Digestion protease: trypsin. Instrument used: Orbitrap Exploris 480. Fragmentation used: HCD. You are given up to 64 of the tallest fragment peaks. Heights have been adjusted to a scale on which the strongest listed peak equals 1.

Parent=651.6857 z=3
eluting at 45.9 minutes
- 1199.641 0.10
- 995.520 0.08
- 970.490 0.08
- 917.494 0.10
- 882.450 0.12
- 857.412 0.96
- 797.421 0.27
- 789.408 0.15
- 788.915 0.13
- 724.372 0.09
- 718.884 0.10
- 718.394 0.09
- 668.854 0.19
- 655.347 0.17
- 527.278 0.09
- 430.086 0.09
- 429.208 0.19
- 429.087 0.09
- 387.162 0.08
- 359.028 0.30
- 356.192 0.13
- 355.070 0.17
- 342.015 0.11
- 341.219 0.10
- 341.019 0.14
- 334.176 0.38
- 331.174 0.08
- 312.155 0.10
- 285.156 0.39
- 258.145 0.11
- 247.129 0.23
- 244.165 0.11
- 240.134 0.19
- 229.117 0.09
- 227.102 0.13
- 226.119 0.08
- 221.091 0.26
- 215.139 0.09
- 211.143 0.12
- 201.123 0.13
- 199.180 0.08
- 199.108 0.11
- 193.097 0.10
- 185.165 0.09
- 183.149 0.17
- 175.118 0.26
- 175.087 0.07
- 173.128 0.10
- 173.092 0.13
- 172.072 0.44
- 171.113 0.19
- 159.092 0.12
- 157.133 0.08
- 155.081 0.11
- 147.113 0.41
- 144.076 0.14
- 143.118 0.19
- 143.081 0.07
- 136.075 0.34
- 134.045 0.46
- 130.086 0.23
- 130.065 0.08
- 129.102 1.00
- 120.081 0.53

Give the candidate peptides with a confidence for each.
#1 NGIAVEKPIYNHVTGLLD	99%

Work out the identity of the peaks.
y1 at 134.045 | y2 at 247.129 | b2 at 172.072 | b3 at 285.156 | b4 at 356.192 | b11 at 1199.641 | b12 2+ at 668.854 | b13 2+ at 718.394 | b15 2+ at 797.421 | y2-H2O at 229.117 | b15-NH3 2+ at 788.915 | a2 at 144.076 | int. VTG-H2O at 240.134 | int. VTG at 258.145 | int. GIAV at 341.219 | immonium Y at 136.075

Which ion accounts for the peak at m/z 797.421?
Ion b15 2+ is the peak at m/z 797.421: the first 15 residues (NGIAVEKPIYNHVTG), charge 2+.

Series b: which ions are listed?
b2, b3, b4, b11, b12, b13 and b15.

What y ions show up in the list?
y1 and y2.